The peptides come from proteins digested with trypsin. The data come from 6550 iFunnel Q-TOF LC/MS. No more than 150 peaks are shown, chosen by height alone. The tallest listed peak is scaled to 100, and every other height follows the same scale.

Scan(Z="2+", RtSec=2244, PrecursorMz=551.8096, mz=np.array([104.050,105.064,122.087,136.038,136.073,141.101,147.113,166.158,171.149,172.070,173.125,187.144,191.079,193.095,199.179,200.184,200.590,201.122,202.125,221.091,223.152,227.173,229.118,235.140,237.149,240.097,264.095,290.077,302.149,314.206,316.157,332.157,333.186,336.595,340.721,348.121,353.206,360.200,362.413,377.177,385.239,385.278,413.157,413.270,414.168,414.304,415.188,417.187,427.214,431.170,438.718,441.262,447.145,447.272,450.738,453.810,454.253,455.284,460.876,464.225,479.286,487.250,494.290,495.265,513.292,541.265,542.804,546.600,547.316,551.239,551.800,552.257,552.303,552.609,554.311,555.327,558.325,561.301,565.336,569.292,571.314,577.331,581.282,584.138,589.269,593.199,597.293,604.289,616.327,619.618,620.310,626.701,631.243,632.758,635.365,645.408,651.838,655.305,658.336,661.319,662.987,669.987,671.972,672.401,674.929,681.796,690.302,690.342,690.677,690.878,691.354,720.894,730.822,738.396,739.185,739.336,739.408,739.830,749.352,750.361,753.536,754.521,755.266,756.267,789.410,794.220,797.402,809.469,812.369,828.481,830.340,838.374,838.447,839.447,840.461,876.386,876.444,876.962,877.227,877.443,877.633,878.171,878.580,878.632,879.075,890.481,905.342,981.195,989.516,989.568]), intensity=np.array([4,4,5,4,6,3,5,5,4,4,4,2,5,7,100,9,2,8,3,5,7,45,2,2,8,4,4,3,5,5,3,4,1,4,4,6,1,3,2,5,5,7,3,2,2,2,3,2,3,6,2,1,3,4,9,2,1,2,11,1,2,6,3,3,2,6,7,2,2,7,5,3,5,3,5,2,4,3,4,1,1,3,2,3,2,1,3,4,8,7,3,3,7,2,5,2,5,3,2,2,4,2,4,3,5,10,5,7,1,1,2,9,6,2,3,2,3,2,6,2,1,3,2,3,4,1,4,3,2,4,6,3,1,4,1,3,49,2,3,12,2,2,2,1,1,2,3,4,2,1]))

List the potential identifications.
LISVEDLWK [0.99]

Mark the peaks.
147.11 = y1, 333.19 = y2, 561.30 = y4, 690.34 = y5, 789.41 = y6, 876.44 = y7, 438.72 = y7^2, 989.52 = y8, 495.27 = y8^2, 227.17 = b2, 314.21 = b3, 413.27 = b4, 199.18 = a2, 385.28 = a4, 542.80 = precursor-H2O^2, 200.18 = a2 13C, 877.44 = y7 13C

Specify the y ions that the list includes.
y1, y2, y4, y5, y6, y7 and y8.

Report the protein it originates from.
Stromal interaction molecule 1 (STIM1, Q13586), residues 114 to 122.